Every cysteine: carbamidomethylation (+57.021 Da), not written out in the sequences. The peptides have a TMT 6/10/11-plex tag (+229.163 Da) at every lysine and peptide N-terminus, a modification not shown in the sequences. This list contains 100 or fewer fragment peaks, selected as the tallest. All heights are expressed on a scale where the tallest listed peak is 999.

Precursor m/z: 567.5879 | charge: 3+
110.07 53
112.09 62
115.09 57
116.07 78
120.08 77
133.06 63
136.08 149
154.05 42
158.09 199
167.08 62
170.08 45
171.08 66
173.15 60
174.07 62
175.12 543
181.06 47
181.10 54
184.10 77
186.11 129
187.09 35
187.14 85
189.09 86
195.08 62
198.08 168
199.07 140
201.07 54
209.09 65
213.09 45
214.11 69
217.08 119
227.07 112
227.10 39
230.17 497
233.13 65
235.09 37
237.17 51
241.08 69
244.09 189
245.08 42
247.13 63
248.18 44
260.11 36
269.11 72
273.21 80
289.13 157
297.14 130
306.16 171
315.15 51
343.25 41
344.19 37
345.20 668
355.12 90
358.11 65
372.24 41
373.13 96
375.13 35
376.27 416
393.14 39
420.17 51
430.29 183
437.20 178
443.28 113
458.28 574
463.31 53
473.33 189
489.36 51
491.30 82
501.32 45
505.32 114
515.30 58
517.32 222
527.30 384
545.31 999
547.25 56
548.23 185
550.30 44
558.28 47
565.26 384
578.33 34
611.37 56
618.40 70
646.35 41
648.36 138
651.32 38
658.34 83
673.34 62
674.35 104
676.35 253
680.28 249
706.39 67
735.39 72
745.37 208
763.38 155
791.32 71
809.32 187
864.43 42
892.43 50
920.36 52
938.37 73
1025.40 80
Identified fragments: y1 +R = 175.12 | y2 +M = 306.16 | y3 +M = 437.20 | y4 +Q = 565.26 | y5 +D = 680.28 | y6 +E = 809.32 | y7 +E = 938.37 | y8 +S = 1025.40 | b1 +D = 345.20 | b2 +L = 458.28 | b3 +S = 545.31 | b4 +M = 676.35 | b5 +S = 763.38 | b6 +E = 892.43 | y1-NH3 = 158.09 | y2-NH3 = 289.13 | y3-NH3 = 420.17 | y4-H2O = 547.25 | y4-NH3 = 548.23 | y6-H2O = 791.32 | y7-H2O = 920.36 | b3-H2O = 527.30 | b4-H2O = 658.34 | b5-H2O = 745.37 | a2 = 430.29 | a3 = 517.32 | a4 = 648.36 | a5 = 735.39 | a6 = 864.43 | SE-CO internal = 189.09 | SE-H2O internal = 199.07 | SE internal = 217.08 | ED-H2O internal = 227.07 | DQ internal = 244.09 | ED internal = 245.08 | QM internal = 260.11 | EDQ-H2O internal = 355.12 | EDQ internal = 373.13 | DQM internal = 375.13 | R-NH3 immonium = 112.09 | cleaved tag = 230.17
Leading candidate: DLSMSEEDQMMR, probability 0.99
PTMs: only the fixed ones; Elemental formula: C64[13C]4H114N17[15N]O26S3; Mass error: +0.0 ppm; Share of listed intensity explained: 65%; Protein match: E3 ubiquitin-protein ligase HUWE1 (HUWE1, Q7Z6Z7); Organism: Homo sapiens; Precursor neutral mass: 1699.742 Da

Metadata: The sample derives from Homo sapiens. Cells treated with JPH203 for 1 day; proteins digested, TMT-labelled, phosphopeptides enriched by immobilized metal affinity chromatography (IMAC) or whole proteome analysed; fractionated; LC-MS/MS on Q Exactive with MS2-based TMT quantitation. Protease used: trypsin. Instrument: Q Exactive.